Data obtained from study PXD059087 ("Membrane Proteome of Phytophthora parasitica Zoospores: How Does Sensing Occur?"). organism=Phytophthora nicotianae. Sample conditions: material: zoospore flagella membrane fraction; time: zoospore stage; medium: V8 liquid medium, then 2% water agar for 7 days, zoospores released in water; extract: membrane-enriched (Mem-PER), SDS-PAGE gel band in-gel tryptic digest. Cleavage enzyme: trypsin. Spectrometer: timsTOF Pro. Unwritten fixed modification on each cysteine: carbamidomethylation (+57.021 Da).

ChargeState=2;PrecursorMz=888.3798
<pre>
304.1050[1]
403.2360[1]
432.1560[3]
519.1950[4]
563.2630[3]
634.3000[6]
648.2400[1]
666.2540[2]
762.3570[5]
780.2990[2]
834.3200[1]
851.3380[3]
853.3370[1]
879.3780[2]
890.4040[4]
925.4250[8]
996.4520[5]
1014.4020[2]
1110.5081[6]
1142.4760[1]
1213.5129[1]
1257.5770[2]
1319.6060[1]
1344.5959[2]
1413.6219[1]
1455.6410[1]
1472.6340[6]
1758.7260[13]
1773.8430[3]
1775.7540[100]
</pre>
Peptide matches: {"CE(+14.02)QSFNAYQACLDR": "strong"}
Monoisotopic mass: 1774.7403 Da | Share of listed intensity explained: 87% | Backbone bonds with an ion: 10 of 13
Identified fragments: 403.2360: y3 | 432.1560: b3 | 519.1950: b4 | 563.2630: y4 | 634.3000: y5 | 648.2400: b5-H2O | 666.2540: b5 | 762.3570: y6 | 780.2990: b6 | 834.3200: b7-NH3 | 851.3380: b7 | 879.3780: precursor-H2O^2+ | 925.4250: y7 | 996.4520: y8 | 1014.4020: b8 | 1110.5081: y9 | 1142.4760: b9 | 1213.5129: b10 | 1257.5770: y10 | 1344.5959: y11 | 1455.6410: y12-NH3 | 1472.6340: y12 | 1775.7540: precursor